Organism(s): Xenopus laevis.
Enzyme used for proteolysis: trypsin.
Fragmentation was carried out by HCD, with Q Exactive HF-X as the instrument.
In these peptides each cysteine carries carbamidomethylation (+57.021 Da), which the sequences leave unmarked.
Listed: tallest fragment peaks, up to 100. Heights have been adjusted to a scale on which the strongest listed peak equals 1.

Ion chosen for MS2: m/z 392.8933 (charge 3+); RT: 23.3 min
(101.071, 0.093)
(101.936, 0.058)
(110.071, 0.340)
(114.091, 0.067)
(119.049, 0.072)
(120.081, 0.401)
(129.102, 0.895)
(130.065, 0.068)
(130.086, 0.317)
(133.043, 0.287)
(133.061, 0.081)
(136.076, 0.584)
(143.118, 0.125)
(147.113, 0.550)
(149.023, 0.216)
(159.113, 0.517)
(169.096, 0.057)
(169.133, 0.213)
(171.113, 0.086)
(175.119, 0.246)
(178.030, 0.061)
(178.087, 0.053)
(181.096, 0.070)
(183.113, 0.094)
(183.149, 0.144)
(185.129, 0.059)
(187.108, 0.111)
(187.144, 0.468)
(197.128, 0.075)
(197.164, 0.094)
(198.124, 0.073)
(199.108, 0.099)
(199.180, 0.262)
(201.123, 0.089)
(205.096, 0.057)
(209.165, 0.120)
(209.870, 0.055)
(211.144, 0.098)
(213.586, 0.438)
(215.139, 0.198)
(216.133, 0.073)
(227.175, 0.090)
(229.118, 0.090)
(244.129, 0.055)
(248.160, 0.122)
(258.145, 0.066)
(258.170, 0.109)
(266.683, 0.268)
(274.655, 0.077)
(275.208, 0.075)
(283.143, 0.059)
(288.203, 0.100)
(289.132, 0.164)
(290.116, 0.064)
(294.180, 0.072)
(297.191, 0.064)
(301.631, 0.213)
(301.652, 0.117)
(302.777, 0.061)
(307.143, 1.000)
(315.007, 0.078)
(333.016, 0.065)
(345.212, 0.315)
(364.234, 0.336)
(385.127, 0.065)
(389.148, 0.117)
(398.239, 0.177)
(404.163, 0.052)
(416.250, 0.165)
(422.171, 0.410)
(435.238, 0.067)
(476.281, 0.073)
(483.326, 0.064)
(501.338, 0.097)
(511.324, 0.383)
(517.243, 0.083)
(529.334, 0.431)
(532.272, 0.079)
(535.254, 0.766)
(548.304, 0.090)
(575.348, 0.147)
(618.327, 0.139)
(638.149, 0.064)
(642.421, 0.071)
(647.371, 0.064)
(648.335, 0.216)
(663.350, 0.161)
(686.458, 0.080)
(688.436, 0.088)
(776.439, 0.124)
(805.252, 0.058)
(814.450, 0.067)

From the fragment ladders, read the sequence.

The precursor has m/z 392.8933 and charge 3+, which gives a neutral mass of 1175.658 Da.

The y-ion series, read from the C-terminus, with a start of 19.018 (water plus a proton):
y1 147.113: +128.095 = K
y2 307.143: +160.030 = C(+57.02)
y3 422.171: +115.028 = D
y4 535.254: +113.083 = L/I
y5 648.335: +113.081 = L/I
Subtract the last y ion from the whole peptide (MH+): 528.33 = a gap of unknown composition

From a start of one proton (1.007), the b ions read from the N-terminal end:
b2 216.133: +215.126 = a gap that could be K + S
b4 416.250: +200.117 = a gap that could be L/I + S, or T + V
b5 529.334: +113.084 = L/I
b6 642.421: +113.087 = L/I

The steps fix [215.126][200.117]LLLDCK, where a mass stands for residues that they leave open. Any L could be I.

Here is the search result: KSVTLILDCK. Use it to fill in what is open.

Gap 215.126 -> KS (215.127)
Gap 200.117 -> VT (200.116)
The peptide's calculated mass is 1175.658 Da.

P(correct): 99%
Fragment ions: y_1-H2O (129.102), y_1-NH3 (130.086), Imm-C(cam) (133.043), y_1 (147.113), b_2-H2O (198.124), b_2-NH3 (199.108), b_2 (216.133), y_2-H2O (289.132), y_2-NH3 (290.116), b_3-H2O (297.191), y_2 (307.143), LDC internal (389.148), b_4-H2O (398.239), y_3-H2O (404.163), b_4 (416.250), y_3 (422.171), a_5 (501.338), b_5-H2O (511.324), y_4-H2O (517.243), b_5 (529.334), y_4 (535.254), b_6 (642.421), y_5 (648.335)